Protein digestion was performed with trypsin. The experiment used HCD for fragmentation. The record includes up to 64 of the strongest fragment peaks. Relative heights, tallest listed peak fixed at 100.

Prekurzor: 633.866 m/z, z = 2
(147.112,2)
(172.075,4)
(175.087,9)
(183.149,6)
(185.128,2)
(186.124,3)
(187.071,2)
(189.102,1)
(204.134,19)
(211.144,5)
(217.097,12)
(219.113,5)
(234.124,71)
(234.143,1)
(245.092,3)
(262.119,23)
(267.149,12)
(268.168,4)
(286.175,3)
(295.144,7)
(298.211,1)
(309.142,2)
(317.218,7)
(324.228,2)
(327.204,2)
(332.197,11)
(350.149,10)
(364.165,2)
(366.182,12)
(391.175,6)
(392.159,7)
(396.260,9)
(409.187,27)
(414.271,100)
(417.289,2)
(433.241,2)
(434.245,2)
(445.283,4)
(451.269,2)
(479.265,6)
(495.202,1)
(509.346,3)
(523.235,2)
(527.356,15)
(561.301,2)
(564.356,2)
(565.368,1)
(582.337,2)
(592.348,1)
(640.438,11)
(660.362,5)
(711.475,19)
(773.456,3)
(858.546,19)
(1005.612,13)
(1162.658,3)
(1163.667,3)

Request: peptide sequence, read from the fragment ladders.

Precursor m/z 633.866, charge 2+, neutral mass 1265.717 Da.

Start at 19.018 (water plus a proton) and follow the y series from the C-terminus:
y1 147.112: +128.094 = K
y2 204.134: +57.022 = G
y3 317.218: +113.084 = L/I
y4 414.271: +97.053 = P
y5 527.356: +113.085 = L/I
y6 640.438: +113.082 = L/I
y7 711.475: +71.037 = A
y8 858.546: +147.071 = F
y9 1005.612: +147.066 = F
From the final y ion to the full peptide (MH+): 261.11 = a gap that fits F + N (order open)

Take a proton (1.007) as the start and read the b series from the N-terminus:
b2 262.119: +261.112 = a gap that fits F + N (order open)
b3 409.187: +147.068 = F

Putting the steps together: <gap 261.112>FFALLPLGK. This is not a full sequence. L = Leu or Ile.

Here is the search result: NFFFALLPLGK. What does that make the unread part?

261.112 = NF (calculated 261.111)
The whole peptide comes to 1265.717 Da, against 1265.717 measured.

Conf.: 99%
Annotation:
y1: 147.11
LP-CO internal: 183.15
AL internal: 185.13
y2-H2O: 186.12
y2: 204.13
LP internal: 211.14
FA internal: 219.11
a2: 234.12
b2-NH3: 245.09
b2: 262.12
FF-CO internal: 267.15
PLG internal: 268.17
FF internal: 295.14
ALL internal: 298.21
y3: 317.22
LLP internal: 324.23
FAL internal: 332.20
FFA internal: 366.18
b3-H2O: 391.18
b3-NH3: 392.16
y4-H2O: 396.26
b3: 409.19
y4: 414.27
FALL internal: 445.28
FFAL internal: 479.27
y5: 527.36
y6: 640.44
y7: 711.48
y8: 858.55
y9: 1005.61